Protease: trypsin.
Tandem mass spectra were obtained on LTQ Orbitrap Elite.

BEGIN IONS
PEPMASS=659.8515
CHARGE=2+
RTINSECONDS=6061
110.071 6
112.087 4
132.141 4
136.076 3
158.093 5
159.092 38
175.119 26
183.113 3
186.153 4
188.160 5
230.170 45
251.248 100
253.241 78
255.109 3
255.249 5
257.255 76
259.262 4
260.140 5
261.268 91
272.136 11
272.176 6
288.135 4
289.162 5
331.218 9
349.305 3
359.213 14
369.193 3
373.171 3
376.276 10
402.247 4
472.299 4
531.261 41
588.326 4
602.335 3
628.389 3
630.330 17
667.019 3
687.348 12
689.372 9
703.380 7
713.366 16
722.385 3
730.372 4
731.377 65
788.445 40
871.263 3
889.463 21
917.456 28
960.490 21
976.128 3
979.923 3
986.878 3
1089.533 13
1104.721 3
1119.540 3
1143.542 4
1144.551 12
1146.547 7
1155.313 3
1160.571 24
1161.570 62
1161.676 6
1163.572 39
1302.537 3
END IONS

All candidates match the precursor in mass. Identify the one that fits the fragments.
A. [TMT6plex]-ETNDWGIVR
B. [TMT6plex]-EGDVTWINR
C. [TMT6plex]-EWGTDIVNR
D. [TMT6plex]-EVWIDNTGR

B fits best. How many b and y ions does each candidate match? 3 for A, 12 for B, 4 for C and 3 for D.

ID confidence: 99%
Marked peaks: 731.377 is b_5, 230.170 is whole tag, 531.261 is b_3, 788.445 is y_6, 159.092 is immonium W, 917.456 is b_6, 175.119 is y_1, 889.463 is a_6, 960.490 is y_8, 630.330 is b_4, 713.366 is b_5-18, 359.213 is b_1, 272.136 is y_2-17, 689.372 is y_5, 331.218 is a_1, 703.380 is a_5, 158.093 is y_1-17, 289.162 is y_2, 402.247 is y_3, 588.326 is y_4, 112.087 is immonium R-17, 373.171 is int(GDVT), 602.335 is a_4